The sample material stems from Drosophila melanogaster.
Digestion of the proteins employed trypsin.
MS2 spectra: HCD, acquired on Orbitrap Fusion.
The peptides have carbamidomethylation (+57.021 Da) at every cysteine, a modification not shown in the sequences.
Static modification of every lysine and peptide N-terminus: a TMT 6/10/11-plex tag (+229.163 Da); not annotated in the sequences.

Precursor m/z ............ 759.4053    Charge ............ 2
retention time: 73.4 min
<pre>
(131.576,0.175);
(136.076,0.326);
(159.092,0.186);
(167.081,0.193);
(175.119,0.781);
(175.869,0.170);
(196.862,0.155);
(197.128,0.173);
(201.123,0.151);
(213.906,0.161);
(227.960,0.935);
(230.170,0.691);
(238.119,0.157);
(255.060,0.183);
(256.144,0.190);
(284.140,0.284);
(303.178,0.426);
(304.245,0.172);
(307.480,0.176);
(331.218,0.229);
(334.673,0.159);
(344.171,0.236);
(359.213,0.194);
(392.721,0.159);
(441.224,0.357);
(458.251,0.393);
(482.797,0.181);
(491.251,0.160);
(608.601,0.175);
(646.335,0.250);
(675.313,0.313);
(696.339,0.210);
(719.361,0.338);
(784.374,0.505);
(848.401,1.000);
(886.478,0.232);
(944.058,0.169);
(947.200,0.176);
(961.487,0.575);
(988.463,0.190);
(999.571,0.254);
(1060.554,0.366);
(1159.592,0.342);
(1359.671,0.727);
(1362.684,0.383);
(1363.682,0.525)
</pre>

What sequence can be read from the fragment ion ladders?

The precursor m/z of 759.4053 at charge 2+ translates to a neutral mass of 1516.796 Da.

y ladder, read from the C-terminal end, beginning with water plus a proton (19.018):
y1 175.119: +156.101 = R
y3 458.251: +283.132 = possibly P + W (order not shown)
y 886.478: +428.227 = a stretch of undetermined residues
y 999.571: +113.093 = L/I
y 1159.592: +160.021 = C(+57.02)
From: last y ion; to: whole peptide (MH+); difference: 358.21 = E with the terminal +229.16

b ions, from the N-terminus, starting at a proton (1.007):
b1 359.213: +358.206 = E with the terminal +229.16
b 719.361: +360.148 = a stretch of undetermined residues
b 848.401: +129.040 = E
b 961.487: +113.086 = L/I
b 1060.554: +99.067 = V
End of the b ladder to MH+ - H2O: 439.24 = a stretch of undetermined residues

Across the two ladders, b 719.361 to the complement of y 886.478: 87.03 = S

These steps get as far as ECLSELV<gap 283.132>R, leaving the gaps open. Leu and Ile weigh the same, so both are written L.

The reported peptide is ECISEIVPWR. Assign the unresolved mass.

The gap of 283.132 is PW, calculated 283.132.
Whole peptide: calculated 1516.791 Da, measured 1516.796.

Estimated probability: 0.99
Fragment annotation: 159.092 -> immonium W | 175.119 -> y1 | 230.170 -> tag ion | 331.218 -> a1 | 344.171 -> y2-NH3 | 359.213 -> b1 | 441.224 -> y3-NH3 | 458.251 -> y3 | 491.251 -> a2 | 719.361 -> b4 | 848.401 -> b5 | 886.478 -> y7 | 961.487 -> b6 | 999.571 -> y8 | 1060.554 -> b7 | 1159.592 -> y9